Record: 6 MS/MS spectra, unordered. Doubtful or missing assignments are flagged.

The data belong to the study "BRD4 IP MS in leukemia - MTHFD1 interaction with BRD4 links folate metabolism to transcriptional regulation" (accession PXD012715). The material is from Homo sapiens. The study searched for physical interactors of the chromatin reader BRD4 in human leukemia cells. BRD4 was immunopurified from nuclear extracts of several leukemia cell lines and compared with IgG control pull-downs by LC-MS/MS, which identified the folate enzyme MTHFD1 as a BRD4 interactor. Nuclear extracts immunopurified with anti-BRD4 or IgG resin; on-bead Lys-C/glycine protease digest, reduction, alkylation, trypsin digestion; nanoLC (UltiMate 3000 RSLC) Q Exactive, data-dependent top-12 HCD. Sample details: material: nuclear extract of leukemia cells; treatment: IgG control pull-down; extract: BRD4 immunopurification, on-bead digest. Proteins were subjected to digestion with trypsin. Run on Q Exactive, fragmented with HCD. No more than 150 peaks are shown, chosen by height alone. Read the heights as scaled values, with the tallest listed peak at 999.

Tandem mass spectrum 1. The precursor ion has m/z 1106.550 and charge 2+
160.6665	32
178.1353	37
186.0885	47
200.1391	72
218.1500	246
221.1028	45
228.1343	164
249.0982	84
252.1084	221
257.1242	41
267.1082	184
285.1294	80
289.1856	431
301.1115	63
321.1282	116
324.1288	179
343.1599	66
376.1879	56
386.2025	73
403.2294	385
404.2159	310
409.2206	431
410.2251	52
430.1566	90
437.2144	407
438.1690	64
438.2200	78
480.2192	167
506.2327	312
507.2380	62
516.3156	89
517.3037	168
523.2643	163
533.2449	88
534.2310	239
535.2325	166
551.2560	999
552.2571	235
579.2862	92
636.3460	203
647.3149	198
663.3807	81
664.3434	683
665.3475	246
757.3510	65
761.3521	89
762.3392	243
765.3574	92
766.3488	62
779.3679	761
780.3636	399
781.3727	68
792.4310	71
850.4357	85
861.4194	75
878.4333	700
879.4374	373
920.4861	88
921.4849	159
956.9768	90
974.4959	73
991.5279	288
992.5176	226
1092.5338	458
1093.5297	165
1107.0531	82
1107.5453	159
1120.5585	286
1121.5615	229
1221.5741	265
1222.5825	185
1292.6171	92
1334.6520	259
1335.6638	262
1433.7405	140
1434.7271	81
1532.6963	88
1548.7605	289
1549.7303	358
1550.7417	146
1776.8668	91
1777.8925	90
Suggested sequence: LGEHNIDVLEGN(+0.98)EQFINAAK
Certainty: probable, 85%
Other contenders: LGEHNIDVLEGNEQ(+0.98)FINAAK [unlikely, 10%]
Same sequence; the site is what is uncertain.
Fragment matches (best match):
  186.0885 internal NA
  200.1391 y2-H2O
  218.1500 y2
  228.1343 internal NI
  249.0982 internal EH-H2O
  252.1084 internal HN
  257.1242 internal NAA
  267.1082 internal EH
  289.1856 y3
  324.1288 internal GEH
  343.1599 internal NID
  386.2025 y4-NH3
  403.2294 y4
  409.2206 a4
  410.2251 a4 iso1
  430.1566 internal GN(+0.98)EQ
  437.2144 b4
  438.2200 b4 iso1
  480.2192 internal HNID
  516.3156 y5
  523.2643 a5
  533.2449 b5-H2O
  534.2310 b5-NH3
  535.2325 b5-NH3 iso1
  551.2560 b5
  552.2571 b5 iso1
  636.3460 a6
  647.3149 b6-NH3
  663.3807 y6
  664.3434 b6
  665.3475 b6 iso1
  761.3521 b7-H2O
  762.3392 b7-NH3
  766.3488 b14-H2O++
  779.3679 b7
  861.4194 b8-NH3
  878.4333 b8
  879.4374 b8 iso1
  920.4861 y8
  956.9768 y17++
  974.4959 b9-NH3
  991.5279 b9
  1092.5338 y10
  1093.5297 y10 iso1
  1120.5585 b10
  1121.5615 b10 iso1
  1221.5741 y11
  1222.5825 y11 iso1
  1292.6171 b12
  1334.6520 y12
  1335.6638 y12 iso1
  1433.7405 y13
  1532.6963 b14-NH3
  1548.7605 y14
  1549.7303 b14
  1550.7417 b14 iso1

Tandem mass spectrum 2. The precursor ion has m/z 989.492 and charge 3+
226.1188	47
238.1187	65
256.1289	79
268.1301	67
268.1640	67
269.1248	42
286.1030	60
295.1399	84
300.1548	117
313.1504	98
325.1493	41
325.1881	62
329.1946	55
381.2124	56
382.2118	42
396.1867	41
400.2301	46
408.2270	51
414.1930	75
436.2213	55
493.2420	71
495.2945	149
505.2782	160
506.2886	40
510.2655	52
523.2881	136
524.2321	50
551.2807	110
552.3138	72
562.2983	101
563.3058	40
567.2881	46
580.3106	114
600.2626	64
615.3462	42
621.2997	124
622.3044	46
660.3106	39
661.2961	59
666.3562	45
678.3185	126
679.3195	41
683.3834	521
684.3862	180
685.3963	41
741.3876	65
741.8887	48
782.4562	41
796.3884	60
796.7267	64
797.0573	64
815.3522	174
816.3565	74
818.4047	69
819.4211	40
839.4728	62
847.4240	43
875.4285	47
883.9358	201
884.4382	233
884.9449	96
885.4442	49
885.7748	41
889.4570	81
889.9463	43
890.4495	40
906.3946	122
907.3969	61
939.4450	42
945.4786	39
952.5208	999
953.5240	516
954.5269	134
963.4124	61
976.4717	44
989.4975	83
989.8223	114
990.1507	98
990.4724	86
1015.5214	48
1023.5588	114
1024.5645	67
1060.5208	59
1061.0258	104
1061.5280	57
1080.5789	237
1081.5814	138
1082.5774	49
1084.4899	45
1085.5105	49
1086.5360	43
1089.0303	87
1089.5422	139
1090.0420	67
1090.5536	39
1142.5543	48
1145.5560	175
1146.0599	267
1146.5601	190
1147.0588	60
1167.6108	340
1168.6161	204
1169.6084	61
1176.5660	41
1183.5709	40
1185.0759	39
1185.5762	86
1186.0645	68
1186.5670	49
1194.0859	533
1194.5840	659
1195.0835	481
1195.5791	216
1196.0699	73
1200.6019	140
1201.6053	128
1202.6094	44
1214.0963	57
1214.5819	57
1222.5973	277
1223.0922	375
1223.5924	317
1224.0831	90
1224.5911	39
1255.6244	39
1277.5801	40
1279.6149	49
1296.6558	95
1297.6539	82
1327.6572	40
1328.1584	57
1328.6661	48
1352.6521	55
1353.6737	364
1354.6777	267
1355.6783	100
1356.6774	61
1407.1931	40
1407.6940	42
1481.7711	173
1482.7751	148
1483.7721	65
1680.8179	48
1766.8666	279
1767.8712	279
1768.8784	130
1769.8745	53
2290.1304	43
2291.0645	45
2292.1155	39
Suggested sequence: not identified

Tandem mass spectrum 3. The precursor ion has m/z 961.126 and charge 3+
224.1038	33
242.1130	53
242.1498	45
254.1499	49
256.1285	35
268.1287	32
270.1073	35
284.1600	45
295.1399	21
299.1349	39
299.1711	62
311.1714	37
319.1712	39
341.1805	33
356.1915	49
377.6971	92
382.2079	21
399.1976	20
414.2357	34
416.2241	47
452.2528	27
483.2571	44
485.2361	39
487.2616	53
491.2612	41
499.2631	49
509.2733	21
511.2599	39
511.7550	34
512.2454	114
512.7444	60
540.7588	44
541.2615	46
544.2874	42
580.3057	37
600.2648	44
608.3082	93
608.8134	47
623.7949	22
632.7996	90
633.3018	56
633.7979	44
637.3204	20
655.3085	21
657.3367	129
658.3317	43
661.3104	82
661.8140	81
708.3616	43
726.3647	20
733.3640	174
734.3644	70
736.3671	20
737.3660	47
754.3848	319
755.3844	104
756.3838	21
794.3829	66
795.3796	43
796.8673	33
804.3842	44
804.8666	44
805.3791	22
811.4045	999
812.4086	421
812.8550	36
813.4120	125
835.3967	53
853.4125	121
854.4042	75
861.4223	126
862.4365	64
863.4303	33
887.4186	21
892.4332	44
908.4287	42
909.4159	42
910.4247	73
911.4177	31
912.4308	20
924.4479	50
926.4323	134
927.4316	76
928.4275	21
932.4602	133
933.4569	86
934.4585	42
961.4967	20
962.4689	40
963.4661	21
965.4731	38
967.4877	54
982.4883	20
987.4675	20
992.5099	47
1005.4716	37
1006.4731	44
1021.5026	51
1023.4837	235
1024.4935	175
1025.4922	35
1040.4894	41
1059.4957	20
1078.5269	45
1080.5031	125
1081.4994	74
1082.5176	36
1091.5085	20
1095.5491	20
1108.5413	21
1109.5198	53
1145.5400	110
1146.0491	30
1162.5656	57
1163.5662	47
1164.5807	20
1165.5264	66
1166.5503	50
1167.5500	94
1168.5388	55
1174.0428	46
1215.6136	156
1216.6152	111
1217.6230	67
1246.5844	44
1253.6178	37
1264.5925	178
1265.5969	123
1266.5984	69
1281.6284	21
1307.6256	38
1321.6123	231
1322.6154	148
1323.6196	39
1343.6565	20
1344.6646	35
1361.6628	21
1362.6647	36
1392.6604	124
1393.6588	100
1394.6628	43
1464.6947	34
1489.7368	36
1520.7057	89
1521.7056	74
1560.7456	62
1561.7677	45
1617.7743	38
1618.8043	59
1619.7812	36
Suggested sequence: not identified

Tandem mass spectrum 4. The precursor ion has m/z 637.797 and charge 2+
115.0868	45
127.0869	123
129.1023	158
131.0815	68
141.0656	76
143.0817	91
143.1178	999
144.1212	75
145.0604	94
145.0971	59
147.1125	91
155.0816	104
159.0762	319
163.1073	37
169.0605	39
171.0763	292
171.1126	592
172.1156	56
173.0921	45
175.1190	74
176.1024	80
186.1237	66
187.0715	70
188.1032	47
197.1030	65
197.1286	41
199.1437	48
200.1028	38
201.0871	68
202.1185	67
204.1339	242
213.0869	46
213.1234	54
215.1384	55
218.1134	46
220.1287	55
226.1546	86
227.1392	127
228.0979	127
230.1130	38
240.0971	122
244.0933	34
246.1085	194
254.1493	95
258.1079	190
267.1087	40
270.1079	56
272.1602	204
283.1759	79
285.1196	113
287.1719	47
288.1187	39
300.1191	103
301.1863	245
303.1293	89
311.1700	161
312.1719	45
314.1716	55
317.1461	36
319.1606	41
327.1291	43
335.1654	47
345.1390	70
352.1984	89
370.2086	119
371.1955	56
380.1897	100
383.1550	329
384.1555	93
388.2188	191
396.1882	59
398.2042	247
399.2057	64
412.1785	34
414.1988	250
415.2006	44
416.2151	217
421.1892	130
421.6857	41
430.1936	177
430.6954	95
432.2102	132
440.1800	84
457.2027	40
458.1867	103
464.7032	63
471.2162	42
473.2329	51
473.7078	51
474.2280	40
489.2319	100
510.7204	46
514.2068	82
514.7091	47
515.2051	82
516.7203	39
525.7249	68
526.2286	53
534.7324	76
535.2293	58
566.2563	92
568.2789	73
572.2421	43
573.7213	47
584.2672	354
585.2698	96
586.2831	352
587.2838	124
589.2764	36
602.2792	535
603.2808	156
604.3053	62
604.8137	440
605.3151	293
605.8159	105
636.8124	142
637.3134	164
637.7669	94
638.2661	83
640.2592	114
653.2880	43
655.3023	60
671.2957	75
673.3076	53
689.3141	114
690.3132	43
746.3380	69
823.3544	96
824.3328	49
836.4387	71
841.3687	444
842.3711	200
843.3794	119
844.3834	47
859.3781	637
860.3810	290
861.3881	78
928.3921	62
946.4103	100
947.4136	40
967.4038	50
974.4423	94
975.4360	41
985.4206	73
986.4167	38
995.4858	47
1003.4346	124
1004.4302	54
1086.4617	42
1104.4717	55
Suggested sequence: GLTGSP(+15.99)GSP(+15.99)GP(+15.99)DGK
Certainty: likely, 75%
Fragment matches:
  129.1023 y1-H2O
  131.0815 internal TG-CO
  141.0656 internal TG-H2O
  143.0817 internal P(+15.99)G-CO
  143.1178 a2
  144.1212 a2 iso1
  145.0604 internal GS
  147.1125 y1
  159.0762 internal TG
  171.0763 internal P(+15.99)G
  171.1126 b2
  172.1156 b2 iso1
  173.0921 internal SP(+15.99)-CO
  186.1237 y2-H2O
  197.1286 internal LT-H2O
  201.0871 internal SP(+15.99)
  204.1339 y2
  215.1384 internal LT
  228.0979 internal TGS-H2O
  240.0971 internal GSP(+15.99)-H2O
  246.1085 internal TGS
  254.1493 b3-H2O
  258.1079 internal GSP(+15.99)
  272.1602 b3
  311.1700 b4-H2O
  312.1719 b4-H2O iso1
  319.1606 y3
  345.1390 internal SP(+15.99)GS
  388.2188 a5
  398.2042 b5-H2O
  399.2057 b5-H2O iso1
  414.1988 y4-H2O
  415.2006 y4-H2O iso1
  416.2151 b5
  421.1892 y9-H2O++
  421.6857 y9-NH3++
  430.1936 y9++
  430.6954 y9++ iso1
  432.2102 y4
  464.7032 y10-H2O++
  471.2162 y5-H2O
  473.7078 y10++
  489.2319 y5
  568.2789 b7-H2O
  584.2672 y6-H2O
  585.2698 y6-H2O iso1
  586.2831 b7
  587.2838 b7 iso1
  602.2792 y6
  603.2808 y6 iso1
  655.3023 b8-H2O
  671.2957 y7-H2O
  673.3076 b8
  689.3141 y7
  690.3132 y7 iso1
  746.3380 y8
  841.3687 y9-H2O
  842.3711 y9-H2O iso1
  843.3794 y9-H2O iso2
  844.3834 y9-H2O iso3
  859.3781 y9
  860.3810 y9 iso1
  861.3881 y9 iso2
  928.3921 y10-H2O
  946.4103 y10
  947.4136 y10 iso1
  985.4206 y11-H2O
  986.4167 y11-H2O iso1
  1003.4346 y11
  1004.4302 y11 iso1
  1086.4617 y12-H2O
  1104.4717 y12

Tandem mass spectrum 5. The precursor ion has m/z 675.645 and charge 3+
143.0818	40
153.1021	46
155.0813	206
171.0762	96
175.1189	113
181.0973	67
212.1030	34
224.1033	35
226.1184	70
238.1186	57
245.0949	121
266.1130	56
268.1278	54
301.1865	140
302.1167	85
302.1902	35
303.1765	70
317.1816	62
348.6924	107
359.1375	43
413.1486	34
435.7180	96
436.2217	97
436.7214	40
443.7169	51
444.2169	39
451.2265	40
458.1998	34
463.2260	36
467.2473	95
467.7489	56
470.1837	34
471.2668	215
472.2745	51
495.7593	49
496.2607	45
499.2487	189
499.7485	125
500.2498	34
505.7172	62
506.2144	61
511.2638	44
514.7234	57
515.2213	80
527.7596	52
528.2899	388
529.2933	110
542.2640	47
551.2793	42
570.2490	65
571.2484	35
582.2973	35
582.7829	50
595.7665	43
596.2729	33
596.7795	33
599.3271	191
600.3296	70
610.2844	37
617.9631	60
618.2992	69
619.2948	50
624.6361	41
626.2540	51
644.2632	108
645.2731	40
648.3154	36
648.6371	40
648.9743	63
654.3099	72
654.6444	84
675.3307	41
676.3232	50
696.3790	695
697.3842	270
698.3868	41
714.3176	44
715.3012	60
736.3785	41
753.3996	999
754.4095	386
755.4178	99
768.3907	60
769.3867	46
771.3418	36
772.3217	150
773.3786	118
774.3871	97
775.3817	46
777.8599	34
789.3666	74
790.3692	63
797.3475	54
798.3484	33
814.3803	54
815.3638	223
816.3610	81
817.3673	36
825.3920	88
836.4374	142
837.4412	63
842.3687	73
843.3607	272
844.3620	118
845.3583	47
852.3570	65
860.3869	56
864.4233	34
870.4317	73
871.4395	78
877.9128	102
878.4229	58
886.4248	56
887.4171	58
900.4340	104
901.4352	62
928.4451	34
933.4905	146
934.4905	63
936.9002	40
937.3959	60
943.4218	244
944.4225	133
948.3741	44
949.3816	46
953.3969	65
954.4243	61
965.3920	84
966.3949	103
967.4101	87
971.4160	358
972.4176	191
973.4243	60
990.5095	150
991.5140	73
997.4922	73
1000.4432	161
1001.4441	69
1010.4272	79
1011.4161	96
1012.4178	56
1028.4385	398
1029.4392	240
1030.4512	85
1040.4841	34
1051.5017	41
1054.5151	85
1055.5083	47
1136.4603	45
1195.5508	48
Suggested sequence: Q(+0.98)GDRGEAGAQGPMGPSGPAGAR
Certainty: confident, 98%
Fragment matches:
  175.1189 y1
  226.1184 internal GPA
  303.1765 y3
  458.1998 b4
  471.2668 y5
  472.2745 y5 iso1
  499.2487 y11++
  499.7485 y11++ iso1
  500.2498 y11++ iso2
  505.7172 b11-H2O++
  506.2144 b11-H2O++ iso1
  511.2638 y6-NH3
  514.7234 b11++
  515.2213 b5
  527.7596 y12++
  528.2899 y6
  529.2933 y6 iso1
  582.7829 y13-H2O++
  626.2540 b6-H2O
  644.2632 b6
  715.3012 b7
  772.3217 b8
  815.3638 a9
  816.3610 a9 iso1
  817.3673 a9 iso2
  843.3607 b9
  844.3620 b9 iso1
  845.3583 b9 iso2
  900.4340 y10
  901.4352 y10 iso1
  943.4218 a10
  944.4225 a10 iso1
  971.4160 b10
  972.4176 b10 iso1
  973.4243 b10 iso2
  997.4922 y11
  1000.4432 a11
  1001.4441 a11 iso1
  1010.4272 b11-H2O
  1011.4161 b11-NH3
  1012.4178 b11-NH3 iso1
  1028.4385 b11
  1029.4392 b11 iso1
  1030.4512 b11 iso2
  1054.5151 y12

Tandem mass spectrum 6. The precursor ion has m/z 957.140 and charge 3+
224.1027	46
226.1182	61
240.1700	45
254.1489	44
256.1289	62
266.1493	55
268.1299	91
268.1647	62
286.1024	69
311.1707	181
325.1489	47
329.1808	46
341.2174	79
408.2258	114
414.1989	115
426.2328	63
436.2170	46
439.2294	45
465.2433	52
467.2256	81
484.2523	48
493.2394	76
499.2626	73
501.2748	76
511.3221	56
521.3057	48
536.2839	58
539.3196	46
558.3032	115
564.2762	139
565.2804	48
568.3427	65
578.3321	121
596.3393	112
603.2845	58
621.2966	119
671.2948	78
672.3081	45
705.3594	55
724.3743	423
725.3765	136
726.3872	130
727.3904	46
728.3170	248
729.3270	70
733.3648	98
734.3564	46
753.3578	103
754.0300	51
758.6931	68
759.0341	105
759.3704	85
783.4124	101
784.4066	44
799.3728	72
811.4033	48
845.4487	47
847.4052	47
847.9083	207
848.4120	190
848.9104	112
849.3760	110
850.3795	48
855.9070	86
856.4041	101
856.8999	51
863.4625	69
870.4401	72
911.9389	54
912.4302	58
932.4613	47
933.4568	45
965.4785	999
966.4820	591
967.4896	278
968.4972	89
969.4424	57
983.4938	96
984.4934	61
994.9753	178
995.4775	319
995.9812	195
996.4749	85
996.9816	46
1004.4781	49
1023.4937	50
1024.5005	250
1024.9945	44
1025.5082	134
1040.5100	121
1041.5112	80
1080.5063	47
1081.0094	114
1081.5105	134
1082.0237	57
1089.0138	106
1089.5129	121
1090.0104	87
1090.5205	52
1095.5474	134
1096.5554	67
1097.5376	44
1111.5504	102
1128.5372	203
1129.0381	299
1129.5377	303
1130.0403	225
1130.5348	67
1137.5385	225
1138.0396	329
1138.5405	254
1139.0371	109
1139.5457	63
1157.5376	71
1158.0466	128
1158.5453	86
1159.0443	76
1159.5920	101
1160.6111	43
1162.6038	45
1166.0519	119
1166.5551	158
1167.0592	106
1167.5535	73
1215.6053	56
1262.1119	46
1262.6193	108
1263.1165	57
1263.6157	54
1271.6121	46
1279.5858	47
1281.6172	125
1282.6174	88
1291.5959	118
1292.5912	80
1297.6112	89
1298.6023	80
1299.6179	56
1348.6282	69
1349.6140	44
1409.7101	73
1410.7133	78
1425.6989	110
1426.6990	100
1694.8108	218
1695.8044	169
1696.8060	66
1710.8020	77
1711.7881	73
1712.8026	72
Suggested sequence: GLTGPIGPP(+15.99)GP(+15.99)AGAPGDKGESGPSGPAGPTGAR
Certainty: possible, 60%
Other contenders: GLTGPIGPP(+15.99)GPAGAP(+15.99)GDKGESGPSGPAGPTGAR [unlikely, 10%]
Same sequence; the site is what is uncertain.
Fragment matches (best match):
  226.1182 internal GAP
  254.1489 b3-H2O
  256.1289 internal TGP
  268.1299 internal GPP(+15.99)
  268.1647 internal GPI
  311.1707 b4-H2O
  325.1489 internal GPP(+15.99)G
  329.1808 b4
  408.2258 b5-H2O
  426.2328 b5
  467.2256 internal P(+15.99)AGAPG
  484.2523 y11++
  501.2748 y5
  511.3221 a6
  521.3057 b6-H2O
  539.3196 b6
  558.3032 y6
  568.3427 a7
  578.3321 b7-H2O
  596.3393 b7
  783.4124 y9
  799.3728 y18++
  845.4487 b10-H2O
  847.9083 y19++
  848.4120 y19++ iso1
  848.9104 y19++ iso2
  863.4625 b10
  870.4401 y10
  911.9389 y21++
  994.9753 y23-H2O++
  995.4775 y23-NH3++
  995.9812 y23-NH3++ iso1
  996.4749 y23-NH3++ iso2
  996.9816 y23-NH3++ iso3
  1023.4937 y24-H2O++
  1024.5005 y12
  1025.5082 y12 iso1
  1080.5063 y25-NH3++
  1081.0094 y25-NH3++ iso1
  1081.5105 y25-NH3++ iso2
  1089.0138 y25++
  1089.5129 y25++ iso1
  1090.0104 y25++ iso2
  1090.5205 y25++ iso3
  1111.5504 y13
  1128.5372 y26-H2O++
  1129.0381 y26-H2O++ iso1
  1129.5377 y26-H2O++ iso2
  1130.0403 y26-H2O++ iso3
  1137.5385 y26++
  1138.0396 y26++ iso1
  1138.5405 y26++ iso2
  1139.0371 y26++ iso3
  1157.5376 y27-NH3++
  1158.0466 y27-NH3++ iso1
  1158.5453 y27-NH3++ iso2
  1159.0443 y27-NH3++ iso3
  1166.0519 y27++
  1166.5551 y27++ iso1
  1167.0592 y27++ iso2
  1167.5535 y27++ iso3
  1262.1119 y29-H2O++
  1262.6193 y29-NH3++
  1263.1165 y29-NH3++ iso1
  1263.6157 y29-NH3++ iso2
  1279.5858 y15-H2O
  1297.6112 y15
  1425.6989 y16
  1426.6990 y16 iso1
  1694.8108 y19
  1695.8044 y19 iso1
  1696.8060 y19 iso2